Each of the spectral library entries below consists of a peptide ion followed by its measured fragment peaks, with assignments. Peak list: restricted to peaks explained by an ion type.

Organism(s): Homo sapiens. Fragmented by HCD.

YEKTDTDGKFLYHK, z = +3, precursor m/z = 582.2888
110.071 30 immonium H
120.081 6 immonium F
129.102 100 y1-H2O
130.086 14 y1-NH3
136.076 96 immonium Y
147.112 18 y1
186.124 12 internal GK
189.087 2 internal TD-CO
217.082 5 internal TD
240.134 12 internal EK-H2O
258.145 2 internal EK
265.118 40 a2
266.161 14 y2-H2O
284.171 16 y2
293.112 14 b2
345.176 4 internal KTD
414.212 3 internal LYH
421.208 2 b3
429.226 3 y3-H2O
446.754 10 y7(2+)
447.237 8 y3
545.785 2 y9-H2O(2+)
554.791 4 y9(2+)
560.319 8 y4
576.284 3 p-H2O(3+)
637.282 4 b5
653.826 8 y11-H2O(2+)
662.829 13 y11(2+)
707.387 17 y5
717.869 7 y12-H2O(2+)
718.371 7 y12-NH3(2+)
726.877 12 y12(2+)
782.388 3 y13-H2O(2+)
791.396 2 y13(2+)
791.898 3 y13(2+) iso1
853.359 5 b7
892.500 4 y7
1007.532 2 y8
1108.571 2 y9
1306.648 2 y11-H2O
1324.651 3 y11
Estimated probability: 99%

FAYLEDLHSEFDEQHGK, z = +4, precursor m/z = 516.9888
102.055 7 immonium E
110.071 25 immonium H
120.081 100 immonium F
129.102 10 y1-H2O
130.086 6 y1-NH3
136.076 66 immonium Y
147.113 8 y1
191.118 21 a2
195.088 2 internal HG
201.123 8 internal DL-CO
204.134 6 y2
207.113 13 internal AY-CO
215.139 4 internal LE-CO
219.112 8 b2
223.155 1 internal LH-CO
229.118 2 internal DL
235.107 4 internal AY
243.133 3 internal LE
249.160 17 internal YL-CO
251.150 3 internal LH
277.154 3 internal YL
341.193 6 y3
358.160 5 internal LED
495.220 3 y8(2+)
598.284 3 y5
598.758 2 y10-NH3(2+)
607.261 8 y10(2+)
663.811 5 y11(2+)
713.311 4 y6
721.319 4 y12(2+)
776.834 4 y13-H2O(2+)
777.331 5 y13-NH3(2+)
785.840 11 y13(2+)
833.377 1 y14-H2O(2+)
833.875 3 y14-NH3(2+)
842.382 8 y14(2+)
860.392 4 y7
989.421 4 y8
1076.461 10 y9
Estimated probability: 99%

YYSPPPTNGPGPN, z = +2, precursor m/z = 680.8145
136.076 67 immonium Y
155.082 5 internal GP
212.103 13 y2-H2O
230.114 68 y2
251.101 7 internal YS
264.135 7 internal SPP-H2O
282.147 5 internal SPP
287.135 9 y3
299.140 100 a2
327.134 50 b2
367.161 8 y4-NH3
384.188 42 y4
414.165 27 b3
441.211 55 y5
736.330 23 y8-NH3
753.355 30 y8
788.364 22 b7-H2O
833.387 29 y9-NH3
850.407 40 y9
930.437 28 y10-NH3
947.462 55 y10
Estimated probability: 99%

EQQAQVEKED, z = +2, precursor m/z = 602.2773
134.045 14 y1
240.099 52 b2-H2O
241.081 5 b2-NH3
245.078 30 y2-H2O
258.109 33 b2
263.089 17 y2
328.161 10 internal QQA
357.215 4 internal VEK
368.157 100 b3-H2O
373.174 4 y3-H2O
386.166 9 b3
387.187 5 internal EKE
391.183 66 y3
439.195 71 b4-H2O
457.206 10 b4
462.233 11 b8-H2O(2+)
464.722 11 y8-H2O(2+)
473.725 16 y8(2+)
486.257 11 internal VEKE
502.216 22 y4-H2O
520.227 68 y4
526.755 5 b9-H2O(2+)
527.248 4 b9-NH3(2+)
535.762 22 b9(2+)
567.253 33 b5-H2O
585.265 19 b5
593.274 10 p-H2O(2+)
593.766 23 p-NH3(2+)
619.296 73 y5
666.322 55 b6-H2O
684.333 15 b6
729.338 8 y6-H2O
730.328 18 y6-NH3
747.354 48 y6
795.359 19 b7-H2O
813.375 14 b7
818.391 71 y7
946.450 42 y8
1052.503 13 b9-H2O
Estimated probability: 99%